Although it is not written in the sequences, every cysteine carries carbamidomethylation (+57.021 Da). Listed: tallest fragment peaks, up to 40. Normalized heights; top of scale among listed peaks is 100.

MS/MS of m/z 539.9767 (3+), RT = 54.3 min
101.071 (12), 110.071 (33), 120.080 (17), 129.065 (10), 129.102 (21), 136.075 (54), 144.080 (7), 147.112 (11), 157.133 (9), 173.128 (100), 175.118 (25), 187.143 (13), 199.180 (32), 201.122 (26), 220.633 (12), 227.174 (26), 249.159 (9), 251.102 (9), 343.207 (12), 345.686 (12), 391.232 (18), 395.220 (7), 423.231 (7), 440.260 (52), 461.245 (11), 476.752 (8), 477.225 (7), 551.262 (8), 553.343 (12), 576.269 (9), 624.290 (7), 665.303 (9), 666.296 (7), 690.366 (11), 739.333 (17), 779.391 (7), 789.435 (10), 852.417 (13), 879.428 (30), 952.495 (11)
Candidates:
* ALHRPDVYLLPPAR: 99%
Formula: C75H120N22O18
Precursor error: -4.2 ppm
Bonds covered: 7 of 13
Neutral mass: 1616.908 Da
Stretches of unproven order: A1-D6, P12-A13
Marked peaks: 136.075: imm(Y), 440.260: y4, 110.071: imm(H), 175.118: y1, 220.633: y4²⁺, 345.686: b6²⁺, 553.343: y5, 343.207: y3, 690.366: b6, 952.495: b8, 789.435: b7, 157.133: a2, 476.752: b8²⁺, 395.220: b7²⁺, 423.231: y4-NH3

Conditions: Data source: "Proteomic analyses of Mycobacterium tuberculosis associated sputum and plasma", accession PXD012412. Species listed for the study: Mycobacterium tuberculosis and Homo sapiens. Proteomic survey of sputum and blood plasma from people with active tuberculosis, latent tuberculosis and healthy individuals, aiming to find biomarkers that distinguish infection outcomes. The sample: extract: FASP tryptic digest. Digestion: trypsin. Acquired on Q Exactive with HCD.